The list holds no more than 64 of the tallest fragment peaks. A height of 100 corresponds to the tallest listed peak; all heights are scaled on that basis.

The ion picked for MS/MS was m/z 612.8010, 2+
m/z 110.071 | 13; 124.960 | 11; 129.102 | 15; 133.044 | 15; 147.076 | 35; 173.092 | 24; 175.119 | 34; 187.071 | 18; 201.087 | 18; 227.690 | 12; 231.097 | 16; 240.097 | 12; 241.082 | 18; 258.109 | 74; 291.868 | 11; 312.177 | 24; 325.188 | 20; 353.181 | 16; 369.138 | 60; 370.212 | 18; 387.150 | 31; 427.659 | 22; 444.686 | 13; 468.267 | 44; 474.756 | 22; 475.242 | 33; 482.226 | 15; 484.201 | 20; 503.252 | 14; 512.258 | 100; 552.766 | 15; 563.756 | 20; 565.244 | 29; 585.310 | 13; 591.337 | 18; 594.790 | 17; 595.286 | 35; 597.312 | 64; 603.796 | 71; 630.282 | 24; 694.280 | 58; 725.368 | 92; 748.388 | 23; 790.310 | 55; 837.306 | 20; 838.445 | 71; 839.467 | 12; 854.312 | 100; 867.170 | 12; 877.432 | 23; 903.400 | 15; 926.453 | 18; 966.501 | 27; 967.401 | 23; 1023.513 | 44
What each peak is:
y1 +R 175.12
y2 +H 312.18
y4 +GV 468.27
y5 +E 597.31
y6 +Q 725.37
y7 +L 838.45
y8 +Q 966.50
b3 +EEQ 387.15
y8-H2O^2 474.76
y8-NH3^2 475.24
b2-H2O 241.08
b3-H2O 369.14
b4-H2O 482.23
a2 231.10
parent-H2O^2 603.80
imm(H) 110.07
Ranking:
- EEQLQEGVHR (confidence 0.99)
Theoretical neutral mass: 1223.5895 Da
Mass error: -1.6 ppm
Bonds covered: 7 of 9

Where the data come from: The sample is from Homo sapiens. Sample details: material: colon biopsy tissue; clinical group: severe ulcerative colitis; treatment: none (no infliximab history). Protease used: trypsin. Fragmentation was carried out by HCD, with Orbitrap Exploris 480 as the instrument.